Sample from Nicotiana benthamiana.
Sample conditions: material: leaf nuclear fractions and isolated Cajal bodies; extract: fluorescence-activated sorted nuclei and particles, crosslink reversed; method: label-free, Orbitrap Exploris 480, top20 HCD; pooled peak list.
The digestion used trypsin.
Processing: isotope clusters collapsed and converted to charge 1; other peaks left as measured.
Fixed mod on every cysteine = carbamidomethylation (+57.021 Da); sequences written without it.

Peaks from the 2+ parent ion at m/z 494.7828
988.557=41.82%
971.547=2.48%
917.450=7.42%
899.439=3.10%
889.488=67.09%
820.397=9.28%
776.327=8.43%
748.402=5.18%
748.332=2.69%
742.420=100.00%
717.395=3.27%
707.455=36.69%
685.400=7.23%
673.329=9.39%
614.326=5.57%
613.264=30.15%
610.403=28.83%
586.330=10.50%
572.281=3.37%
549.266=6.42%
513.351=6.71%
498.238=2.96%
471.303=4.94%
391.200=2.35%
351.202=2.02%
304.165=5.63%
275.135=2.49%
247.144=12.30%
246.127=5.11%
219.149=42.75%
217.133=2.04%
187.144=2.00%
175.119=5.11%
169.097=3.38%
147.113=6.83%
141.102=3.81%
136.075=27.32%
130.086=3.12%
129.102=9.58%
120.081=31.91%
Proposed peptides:
1) VFGVDRPAK	confident
PTMs: none | Chemical formula: C45H73N13O12 | Precursor error: +0.9 ppm | Matched intensity: 61% | Observed mass: 987.551 Da
Annotated peaks:
742.420,y7+
889.488,y8+
219.149,a2+
988.557,precursor+
120.081,imm. F
247.144,b2+
586.330,y5+
129.102,y1-H2O+
685.400,y6+
147.113,y1+
304.165,b3+
471.303,y4+
141.102,int(PA-CO)
169.097,int(PA)
130.086,y1-NH3+